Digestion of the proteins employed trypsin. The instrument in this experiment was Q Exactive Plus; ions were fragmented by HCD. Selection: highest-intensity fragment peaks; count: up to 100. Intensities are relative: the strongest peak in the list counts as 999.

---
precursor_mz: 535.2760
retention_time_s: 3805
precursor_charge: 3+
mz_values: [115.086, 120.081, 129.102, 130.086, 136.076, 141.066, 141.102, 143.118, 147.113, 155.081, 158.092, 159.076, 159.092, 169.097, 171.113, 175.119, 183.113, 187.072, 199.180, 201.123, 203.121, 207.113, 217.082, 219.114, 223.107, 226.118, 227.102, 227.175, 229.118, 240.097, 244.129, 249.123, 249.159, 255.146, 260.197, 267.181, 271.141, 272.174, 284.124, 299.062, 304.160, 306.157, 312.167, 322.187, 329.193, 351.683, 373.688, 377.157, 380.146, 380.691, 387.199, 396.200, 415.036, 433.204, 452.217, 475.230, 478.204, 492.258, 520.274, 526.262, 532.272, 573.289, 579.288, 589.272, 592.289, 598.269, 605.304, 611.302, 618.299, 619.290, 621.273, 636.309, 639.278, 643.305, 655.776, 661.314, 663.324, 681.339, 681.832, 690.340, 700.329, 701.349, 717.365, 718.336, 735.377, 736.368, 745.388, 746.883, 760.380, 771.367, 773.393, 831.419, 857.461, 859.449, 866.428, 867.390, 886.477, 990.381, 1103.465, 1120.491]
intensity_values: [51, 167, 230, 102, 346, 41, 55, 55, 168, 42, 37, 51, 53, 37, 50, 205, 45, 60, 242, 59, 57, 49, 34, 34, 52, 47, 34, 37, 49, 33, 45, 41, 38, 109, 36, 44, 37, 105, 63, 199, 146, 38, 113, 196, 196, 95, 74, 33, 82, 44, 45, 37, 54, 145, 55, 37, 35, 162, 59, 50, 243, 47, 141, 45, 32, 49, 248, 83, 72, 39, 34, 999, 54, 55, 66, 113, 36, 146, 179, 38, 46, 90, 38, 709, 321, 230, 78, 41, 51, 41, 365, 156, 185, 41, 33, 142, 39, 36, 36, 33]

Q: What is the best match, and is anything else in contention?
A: ALHPGEPALGEVEER
Match probability: 0.99

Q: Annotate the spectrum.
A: 158.092 y1-17, 175.119 y1, 284.124 int PGE, 304.160 y2, 322.187 b3, 351.683 b7^2, 387.199 b8^2, 433.204 y3, 532.272 y4, 605.304 b6, 643.305 y5-18, 661.314 y5, 700.329 y6-18, 718.336 y6, 773.393 b8, 831.419 y7, 886.477 b9

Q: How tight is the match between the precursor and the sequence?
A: Using the theoretical m/z of 535.2740, one obtains an error of +3.7 ppm.